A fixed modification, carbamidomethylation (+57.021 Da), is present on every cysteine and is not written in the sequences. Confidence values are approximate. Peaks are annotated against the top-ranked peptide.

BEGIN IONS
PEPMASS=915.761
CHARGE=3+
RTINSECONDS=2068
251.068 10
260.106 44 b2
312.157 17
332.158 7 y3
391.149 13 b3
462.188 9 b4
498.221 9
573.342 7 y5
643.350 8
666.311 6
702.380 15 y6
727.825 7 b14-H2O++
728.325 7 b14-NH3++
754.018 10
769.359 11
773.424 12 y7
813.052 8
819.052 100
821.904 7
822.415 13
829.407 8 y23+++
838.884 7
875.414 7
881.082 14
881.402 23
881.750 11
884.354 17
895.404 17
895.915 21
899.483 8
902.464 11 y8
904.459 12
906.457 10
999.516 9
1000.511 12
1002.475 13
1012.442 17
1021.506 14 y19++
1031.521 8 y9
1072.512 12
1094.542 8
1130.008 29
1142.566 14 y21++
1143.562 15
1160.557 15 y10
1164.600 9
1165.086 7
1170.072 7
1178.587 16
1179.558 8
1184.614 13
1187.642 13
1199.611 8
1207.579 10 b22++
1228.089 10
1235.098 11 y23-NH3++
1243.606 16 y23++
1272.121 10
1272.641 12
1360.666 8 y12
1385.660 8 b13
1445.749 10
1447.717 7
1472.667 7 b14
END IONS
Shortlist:
- MQMALESVDHTAASIEEEAEKIQAN	0.99
Modified residues: none
Observed mass: 2744.261 Da
Order taken from the database: M1-Q2, L5-E6, S7-A13, K21-I22, Q23-N25

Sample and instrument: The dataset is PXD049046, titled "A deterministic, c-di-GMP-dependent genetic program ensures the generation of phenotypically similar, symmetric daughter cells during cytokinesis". The sample was prepared from Myxococcus xanthus. Recorded for this sample: material: cells; treatment: biotin 100 µM and cephalexin 35 µg/ml; time: 4 h; medium: 1% CTT liquid medium; extract: streptavidin enrichment of biotinylated proteins, on-bead tryptic digest. The protease used was trypsin. Acquisition details: instrument Orbitrap Exploris 480, fragmentation HCD.